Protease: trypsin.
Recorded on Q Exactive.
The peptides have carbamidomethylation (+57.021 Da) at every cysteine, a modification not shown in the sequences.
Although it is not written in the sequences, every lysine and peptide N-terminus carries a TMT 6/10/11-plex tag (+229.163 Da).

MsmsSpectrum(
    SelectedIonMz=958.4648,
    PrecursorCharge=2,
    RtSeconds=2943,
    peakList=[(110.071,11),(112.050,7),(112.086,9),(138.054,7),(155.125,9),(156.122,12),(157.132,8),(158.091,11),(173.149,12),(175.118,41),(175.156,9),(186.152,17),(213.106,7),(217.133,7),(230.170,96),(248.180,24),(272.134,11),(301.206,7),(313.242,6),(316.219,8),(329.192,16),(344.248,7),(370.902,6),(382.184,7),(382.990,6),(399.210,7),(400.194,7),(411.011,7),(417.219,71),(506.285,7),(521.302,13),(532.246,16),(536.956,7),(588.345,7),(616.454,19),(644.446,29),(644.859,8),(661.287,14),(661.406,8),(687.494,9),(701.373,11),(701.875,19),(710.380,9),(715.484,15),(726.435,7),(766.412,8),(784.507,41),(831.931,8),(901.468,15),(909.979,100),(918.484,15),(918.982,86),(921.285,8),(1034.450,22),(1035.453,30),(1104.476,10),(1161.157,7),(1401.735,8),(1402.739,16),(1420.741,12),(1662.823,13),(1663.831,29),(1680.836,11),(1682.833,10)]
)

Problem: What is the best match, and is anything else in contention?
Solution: GKAS[Phospho]PFEEDQNR
Estimated confidence: 99%
Alternatives: none in contention

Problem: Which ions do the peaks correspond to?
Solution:
immonium R-NH3	112.086
y1-NH3	158.091
y1	175.118
cleaved tag	230.170
y2-NH3	272.134
y3-H2O	399.210
y3-NH3	400.194
y3	417.219
y4	532.246
a2	616.454
b2	644.446
y5	661.287
a3	687.494
b9-H3PO4++	701.373
b9-H3PO4++ iso1	701.875
b3	715.484
b4-H3PO4	784.507
y8	1034.450
b9-H3PO4	1401.735

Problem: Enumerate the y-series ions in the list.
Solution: y1, y3, y4, y5 and y8.

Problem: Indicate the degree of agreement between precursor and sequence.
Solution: Taking 958.4694 as the calculated m/z, the error equals -4.8 ppm.